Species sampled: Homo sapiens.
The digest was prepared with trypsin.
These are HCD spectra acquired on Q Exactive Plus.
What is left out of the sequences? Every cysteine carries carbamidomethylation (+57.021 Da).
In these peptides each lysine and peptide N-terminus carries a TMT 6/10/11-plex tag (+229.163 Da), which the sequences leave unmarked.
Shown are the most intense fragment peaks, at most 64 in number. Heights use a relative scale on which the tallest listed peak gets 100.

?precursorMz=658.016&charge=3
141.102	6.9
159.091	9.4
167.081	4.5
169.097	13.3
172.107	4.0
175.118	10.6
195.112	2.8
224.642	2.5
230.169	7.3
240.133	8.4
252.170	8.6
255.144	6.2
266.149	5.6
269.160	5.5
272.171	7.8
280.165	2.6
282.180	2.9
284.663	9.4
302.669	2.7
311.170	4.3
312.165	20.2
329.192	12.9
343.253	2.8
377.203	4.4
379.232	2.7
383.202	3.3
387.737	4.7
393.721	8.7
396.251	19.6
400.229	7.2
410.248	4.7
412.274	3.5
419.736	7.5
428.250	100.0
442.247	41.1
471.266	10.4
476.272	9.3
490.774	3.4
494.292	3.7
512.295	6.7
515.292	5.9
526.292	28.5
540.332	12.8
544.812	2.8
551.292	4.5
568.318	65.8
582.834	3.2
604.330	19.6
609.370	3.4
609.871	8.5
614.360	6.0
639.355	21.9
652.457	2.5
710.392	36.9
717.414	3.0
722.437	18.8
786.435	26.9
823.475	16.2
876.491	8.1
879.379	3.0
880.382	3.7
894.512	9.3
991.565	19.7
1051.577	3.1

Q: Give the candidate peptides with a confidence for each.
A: {"M(+15.99)VQLS(+79.97)PPALAAPAAPGR": 0.98}

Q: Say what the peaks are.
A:
ion	m/z
int PA-CO	141.102
int PA	169.097
y1	175.118
int PP	195.112
whole tag	230.169
int AAP	240.133
int PPA	266.149
int PAL	282.180
y6++	284.663
int AAPA	311.170
y3-NH3	312.165
y3	329.192
b1	377.203
int PPAL	379.232
y4-NH3	383.202
y4	400.229
b2-CH4SO	412.274
y5	471.266
b2	476.272
b3-CH4SO	540.332
y12++	544.812
y6-NH3	551.292
y6	568.318
b3	604.330
y7	639.355
y8	710.392
b4	717.414
b5-H3PO4	786.435
y9	823.475
y10	894.512
y11	991.565
b8-H3PO4	1051.577